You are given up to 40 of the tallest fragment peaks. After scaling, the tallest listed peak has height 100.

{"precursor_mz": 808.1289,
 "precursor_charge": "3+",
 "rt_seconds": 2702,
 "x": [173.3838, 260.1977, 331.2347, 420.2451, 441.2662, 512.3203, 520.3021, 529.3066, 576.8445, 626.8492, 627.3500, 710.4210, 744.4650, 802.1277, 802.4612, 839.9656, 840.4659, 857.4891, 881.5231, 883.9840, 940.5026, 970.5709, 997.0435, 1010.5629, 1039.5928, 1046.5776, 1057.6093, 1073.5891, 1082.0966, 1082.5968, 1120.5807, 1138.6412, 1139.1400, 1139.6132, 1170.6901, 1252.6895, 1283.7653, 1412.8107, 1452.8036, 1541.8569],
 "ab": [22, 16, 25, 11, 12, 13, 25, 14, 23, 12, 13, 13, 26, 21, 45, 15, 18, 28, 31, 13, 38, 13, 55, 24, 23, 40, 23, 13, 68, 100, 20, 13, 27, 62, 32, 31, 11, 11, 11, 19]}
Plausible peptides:
* RIEIPTFLSLLEEHSNIVAIK (confidence 99%)
Modifications: none
Elemental formula: C111H184N28O32
Calculated monoisotopic mass: 2421.3631 Da
Bond coverage: 15 of 20
Source protein: 4-hydroxy-tetrahydrodipicolinate synthase (dapA1, A0A0D8FWS0)
Residues whose order the peaks leave open: R1-I4, P5-T6, S15-N16
Fragment assignments:
  260.1977 y(2)+
  331.2347 y(3)+
  420.2451 b(7)-H2O++
  441.2662 y(8)++
  512.3203 b(4)+
  520.3021 b(9)-H2O++
  529.3066 b(9)++
  576.8445 b(10)-H2O++
  626.8492 y(11)++
  627.3500 y(11)++ M+1
  710.4210 b(6)+
  744.4650 y(7)+
  802.1277 precursor-H2O+++
  802.4612 precursor-NH3+++
  839.9656 b(14)++
  840.4659 b(7)-NH3+
  857.4891 b(7)+
  881.5231 y(8)+
  940.5026 b(16)++
  970.5709 b(8)+
  997.0435 b(17)++
  1010.5629 y(9)+
  1039.5928 b(9)-H2O+
  1046.5776 b(18)++
  1057.6093 b(9)+
  1073.5891 b(19)-NH3++
  1082.0966 b(19)++
  1082.5968 b(19)++ M+1
  1138.6412 b(20)++
  1139.1400 b(20)++ M+1
  1139.6132 y(10)+
  1170.6901 b(10)+
  1252.6895 y(11)+
  1283.7653 b(11)+
  1412.8107 b(12)+
  1452.8036 y(13)+
  1541.8569 b(13)+

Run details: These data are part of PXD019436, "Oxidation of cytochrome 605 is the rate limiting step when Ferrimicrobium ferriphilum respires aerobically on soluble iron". Organism: Ferrimicrobium acidiphilum DSM 19497. Recorded for this sample: strain: DSM 19497; material: cells. Digestion: trypsin. Instrument and fragmentation method: Orbitrap Fusion, HCD.